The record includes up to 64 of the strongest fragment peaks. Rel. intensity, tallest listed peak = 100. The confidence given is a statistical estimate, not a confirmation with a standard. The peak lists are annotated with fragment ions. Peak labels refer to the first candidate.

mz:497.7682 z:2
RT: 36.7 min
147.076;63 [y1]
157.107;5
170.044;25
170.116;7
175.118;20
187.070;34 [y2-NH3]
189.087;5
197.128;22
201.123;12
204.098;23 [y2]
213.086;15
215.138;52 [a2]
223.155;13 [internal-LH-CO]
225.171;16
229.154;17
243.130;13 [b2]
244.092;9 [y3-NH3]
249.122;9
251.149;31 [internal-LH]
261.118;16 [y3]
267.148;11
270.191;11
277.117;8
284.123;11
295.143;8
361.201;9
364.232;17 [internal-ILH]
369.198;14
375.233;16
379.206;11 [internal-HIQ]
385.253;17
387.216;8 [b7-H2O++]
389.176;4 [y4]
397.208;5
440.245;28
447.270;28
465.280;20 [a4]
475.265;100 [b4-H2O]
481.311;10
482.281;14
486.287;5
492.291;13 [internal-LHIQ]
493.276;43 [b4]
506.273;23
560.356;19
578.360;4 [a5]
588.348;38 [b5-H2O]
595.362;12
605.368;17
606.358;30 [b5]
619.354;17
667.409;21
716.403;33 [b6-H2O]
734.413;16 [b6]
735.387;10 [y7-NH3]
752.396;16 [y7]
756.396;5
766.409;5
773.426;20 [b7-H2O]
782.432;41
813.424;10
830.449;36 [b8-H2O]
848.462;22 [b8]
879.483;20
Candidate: EILHIQGGQ
Conf.: 99%
Calculated mass: 993.5243 Da | Bonds covered: 6 of 8 | Measured neutral mass: 993.522 Da

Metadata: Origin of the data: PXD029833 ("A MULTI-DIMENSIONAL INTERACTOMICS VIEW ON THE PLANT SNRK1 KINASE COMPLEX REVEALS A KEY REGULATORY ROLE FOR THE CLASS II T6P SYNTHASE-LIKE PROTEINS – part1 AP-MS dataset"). Biological source: Arabidopsis thaliana. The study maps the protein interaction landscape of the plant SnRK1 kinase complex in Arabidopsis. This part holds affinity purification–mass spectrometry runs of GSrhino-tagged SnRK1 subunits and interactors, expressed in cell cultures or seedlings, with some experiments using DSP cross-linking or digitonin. The proteins underwent trypsin digestion.